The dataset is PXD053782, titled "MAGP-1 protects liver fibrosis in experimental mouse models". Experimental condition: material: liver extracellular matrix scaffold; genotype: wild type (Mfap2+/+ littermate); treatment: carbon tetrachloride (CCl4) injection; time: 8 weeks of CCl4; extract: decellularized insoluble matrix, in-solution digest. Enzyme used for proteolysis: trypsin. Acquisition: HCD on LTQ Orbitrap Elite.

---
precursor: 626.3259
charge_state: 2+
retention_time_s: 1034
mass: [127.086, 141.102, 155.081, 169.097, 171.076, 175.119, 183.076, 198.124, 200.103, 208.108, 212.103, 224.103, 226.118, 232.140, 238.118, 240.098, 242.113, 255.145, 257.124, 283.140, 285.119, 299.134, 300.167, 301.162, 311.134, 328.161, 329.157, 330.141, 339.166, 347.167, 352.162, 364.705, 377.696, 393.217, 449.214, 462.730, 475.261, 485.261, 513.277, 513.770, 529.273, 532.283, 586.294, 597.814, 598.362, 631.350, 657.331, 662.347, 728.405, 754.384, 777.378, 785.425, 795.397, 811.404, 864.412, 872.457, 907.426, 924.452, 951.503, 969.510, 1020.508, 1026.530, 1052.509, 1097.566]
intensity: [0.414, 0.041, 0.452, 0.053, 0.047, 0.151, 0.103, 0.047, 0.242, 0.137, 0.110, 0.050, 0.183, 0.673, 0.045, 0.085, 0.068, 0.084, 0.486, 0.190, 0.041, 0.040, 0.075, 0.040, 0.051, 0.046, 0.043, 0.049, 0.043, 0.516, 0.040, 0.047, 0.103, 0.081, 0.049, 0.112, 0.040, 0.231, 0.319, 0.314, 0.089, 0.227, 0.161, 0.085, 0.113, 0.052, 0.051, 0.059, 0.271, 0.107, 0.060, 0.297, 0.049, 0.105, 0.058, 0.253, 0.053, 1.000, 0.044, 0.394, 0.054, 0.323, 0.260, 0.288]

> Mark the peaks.
127.09  a2
141.10  PA-CO internal
155.08  b2
169.10  PA internal
175.12  y1
198.12  a3
208.11  b3-H2O
224.10  GPS-H2O internal
226.12  b3
232.14  y2
242.11  GPS internal
255.15  a4
283.14  b4
299.13  GPSG internal
329.16  y3-H2O
330.14  y3-NH3
339.17  PSGP internal
347.17  y3
364.71  y7(2+)
393.22  y8(2+)
449.21  b6-H2O
475.26  y4
485.26  y10(2+)
513.77  y11(2+)
532.28  y5
597.81  y13(2+)
631.35  y6
728.41  y7
785.43  y8
872.46  y9
951.50  y10-H2O
969.51  y10
1020.51  b12
1026.53  y11
1097.57  y12

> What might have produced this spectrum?
GPAGPSGPVGKDGR
Estimated probability: 0.99

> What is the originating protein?
Collagen alpha-2(I) chain (Col1a2, Q01149), residues 1060 to 1073.

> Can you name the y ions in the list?
y1, y2, y3, y4, y5, y6, y7, y8, y9, y10, y11, y12 and y13.

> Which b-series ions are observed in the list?
b2, b3, b4 and b12.